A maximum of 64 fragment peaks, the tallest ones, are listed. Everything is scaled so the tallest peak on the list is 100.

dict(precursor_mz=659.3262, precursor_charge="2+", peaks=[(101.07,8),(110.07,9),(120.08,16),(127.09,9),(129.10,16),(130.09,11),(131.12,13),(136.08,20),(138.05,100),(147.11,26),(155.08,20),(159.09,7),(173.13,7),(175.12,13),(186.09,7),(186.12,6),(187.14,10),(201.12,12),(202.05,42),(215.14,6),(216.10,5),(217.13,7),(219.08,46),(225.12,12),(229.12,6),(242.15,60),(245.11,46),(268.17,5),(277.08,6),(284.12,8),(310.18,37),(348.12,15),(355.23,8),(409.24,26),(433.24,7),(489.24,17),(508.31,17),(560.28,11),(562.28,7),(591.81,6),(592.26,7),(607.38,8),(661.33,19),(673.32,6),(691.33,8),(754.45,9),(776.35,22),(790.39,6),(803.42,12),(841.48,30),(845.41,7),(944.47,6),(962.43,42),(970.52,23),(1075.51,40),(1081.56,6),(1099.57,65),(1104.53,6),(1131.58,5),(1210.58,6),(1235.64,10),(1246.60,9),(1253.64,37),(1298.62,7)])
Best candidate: AM[+15.9949]EESFVVVYK, confident
Modifications: oxidation on M2
Calculated monoisotopic mass: 1316.6322 Da
Share of listed intensity explained: 38%
Bonds covered: 10 of 10
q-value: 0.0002
Neutral mass: 1316.638 Da
Labelled peaks:
120.08	Imm-F
129.10	y1-H2O
130.09	y1-NH3
136.08	Imm-Y
147.11	y1
155.08	b2-CH4SO
219.08	b2
284.12	b3-CH4SO
310.18	y2
348.12	b3
409.24	y3
433.24	internal SFVV
508.31	y4
607.38	y5
754.45	y6
841.48	y7
944.47	b9-CH4SO
970.52	y8
1081.56	y9-H2O
1099.57	y9
1246.60	y10

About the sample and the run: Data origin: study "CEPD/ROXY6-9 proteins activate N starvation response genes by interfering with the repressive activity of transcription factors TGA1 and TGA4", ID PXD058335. Source organism: Arabidopsis thaliana. Experimental condition: strain: Col-0; material: root; treatment: biotin 150 µM, 1 h; extract: streptavidin pull-down of biotinylated proteins. Digested with trypsin. Instrument | Q Exactive HF. Multiply charged fragments may be listed at their singly charged m/z, since the data were charge-deconvoluted.